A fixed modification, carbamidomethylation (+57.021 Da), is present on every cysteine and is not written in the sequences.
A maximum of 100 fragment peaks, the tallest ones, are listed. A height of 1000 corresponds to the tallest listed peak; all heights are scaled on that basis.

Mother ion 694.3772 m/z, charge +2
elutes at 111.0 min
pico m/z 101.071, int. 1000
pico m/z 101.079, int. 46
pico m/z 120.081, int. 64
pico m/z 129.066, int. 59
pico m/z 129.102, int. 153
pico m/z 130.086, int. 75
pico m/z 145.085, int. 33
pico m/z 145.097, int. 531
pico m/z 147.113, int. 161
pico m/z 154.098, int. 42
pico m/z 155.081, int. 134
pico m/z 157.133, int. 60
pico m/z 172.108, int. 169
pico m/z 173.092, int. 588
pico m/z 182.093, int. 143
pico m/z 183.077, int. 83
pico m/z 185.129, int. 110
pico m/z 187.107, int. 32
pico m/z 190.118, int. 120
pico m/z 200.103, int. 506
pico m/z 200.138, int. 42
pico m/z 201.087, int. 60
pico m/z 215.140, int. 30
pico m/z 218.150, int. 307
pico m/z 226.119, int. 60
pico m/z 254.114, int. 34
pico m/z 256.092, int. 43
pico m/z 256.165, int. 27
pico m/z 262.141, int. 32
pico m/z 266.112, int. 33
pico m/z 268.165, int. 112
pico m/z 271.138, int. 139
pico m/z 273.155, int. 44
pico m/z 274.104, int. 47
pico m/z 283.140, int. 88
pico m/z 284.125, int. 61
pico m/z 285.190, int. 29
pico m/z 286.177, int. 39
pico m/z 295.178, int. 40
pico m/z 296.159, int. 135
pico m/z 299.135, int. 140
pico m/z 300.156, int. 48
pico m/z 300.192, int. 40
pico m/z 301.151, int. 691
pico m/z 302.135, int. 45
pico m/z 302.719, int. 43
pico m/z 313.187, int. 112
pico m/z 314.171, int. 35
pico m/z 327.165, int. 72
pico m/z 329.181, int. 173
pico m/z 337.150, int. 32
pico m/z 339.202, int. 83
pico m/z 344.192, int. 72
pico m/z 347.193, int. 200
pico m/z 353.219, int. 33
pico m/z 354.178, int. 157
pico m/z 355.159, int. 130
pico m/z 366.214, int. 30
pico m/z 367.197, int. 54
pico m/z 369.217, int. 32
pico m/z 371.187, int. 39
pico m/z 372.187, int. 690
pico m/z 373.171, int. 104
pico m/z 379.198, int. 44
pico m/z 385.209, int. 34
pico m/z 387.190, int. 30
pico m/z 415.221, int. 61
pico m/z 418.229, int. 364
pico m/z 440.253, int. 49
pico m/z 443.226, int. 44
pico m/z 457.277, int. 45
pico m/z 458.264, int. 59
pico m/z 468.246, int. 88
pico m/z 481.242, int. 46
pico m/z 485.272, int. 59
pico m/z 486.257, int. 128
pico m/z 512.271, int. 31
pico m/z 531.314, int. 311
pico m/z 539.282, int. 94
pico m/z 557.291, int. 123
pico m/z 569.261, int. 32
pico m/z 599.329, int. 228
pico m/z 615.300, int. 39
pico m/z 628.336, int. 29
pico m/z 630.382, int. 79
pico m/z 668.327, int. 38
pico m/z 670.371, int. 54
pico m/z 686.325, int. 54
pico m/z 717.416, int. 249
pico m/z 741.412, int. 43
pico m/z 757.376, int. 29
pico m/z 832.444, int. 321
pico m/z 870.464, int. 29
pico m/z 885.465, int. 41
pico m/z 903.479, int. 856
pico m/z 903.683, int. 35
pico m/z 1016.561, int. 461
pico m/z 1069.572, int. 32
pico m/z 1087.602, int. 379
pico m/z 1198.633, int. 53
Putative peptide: TAQAIADSVLAEAK
Conf.: 99%
Elemental formula: C59H102N16O22
Theoretical neutral mass: 1386.7355 Da
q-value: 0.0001
From protein: Protein disulfide-isomerase A6 homolog (pdi-6, Q11067)
Position in protein: 118-131
Organism: Caenorhabditis elegans
Observed mass: 1386.740 Da
Residues whose order the peaks leave open: T1-A2
Ion assignments: 101.071 [Q immonium]; 129.102 [y1-H2O]; 130.086 [y1-NH3]; 145.097 [a2]; 147.113 [y1]; 155.081 [b2-H2O]; 157.133 [int. AI-CO]; 172.108 [int. AQ-CO]; 173.092 [b2]; 183.077 [int. AE-H2O]; 185.129 [int. AI]; 187.107 [int. SV]; 200.103 [int. AQ]; 200.138 [y2-H2O]; 201.087 [int. AE]; 218.150 [y2]; 256.092 [int. ADS-H2O]; 256.165 [int. AIA]; 271.138 [int. AQA]; 273.155 [a3]; 274.104 [int. ADS]; 283.140 [b3-H2O]; 284.125 [b3-NH3]; 296.159 [int. LAE-H2O]; 300.156 [int. IAD]; 300.192 [int. SVL]; 301.151 [b3]; 302.135 [int. DSV]; 313.187 [int. QAI]; 314.171 [int. LAE]; 329.181 [y3-H2O]; 344.192 [a4]; 347.193 [y3]; 354.178 [b4-H2O]; 355.159 [b4-NH3]; 372.187 [b4]; 373.171 [int. ADSV]; 385.209 [int. LAEA]; 387.190 [int. IADS]; 415.221 [int. DSVL]; 418.229 [y4]; 457.277 [a5]; 468.246 [b5-NH3]; 485.272 [b5]; 531.314 [y5]; 539.282 [b6-NH3]; 599.329 [y12-H2O 2+]; 630.382 [y6]; 717.416 [y7]; 832.444 [y8]; 885.465 [y9-H2O]; 903.479 [y9]; 1016.561 [y10]; 1087.602 [y11]; 1198.633 [y12-NH3]

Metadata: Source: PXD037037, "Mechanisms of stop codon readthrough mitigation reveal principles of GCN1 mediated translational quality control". Organisms in this study: Caenorhabditis elegans and Homo sapiens. The peptides result from digestion with trypsin. Instrument = Q Exactive HF; fragmentation = HCD.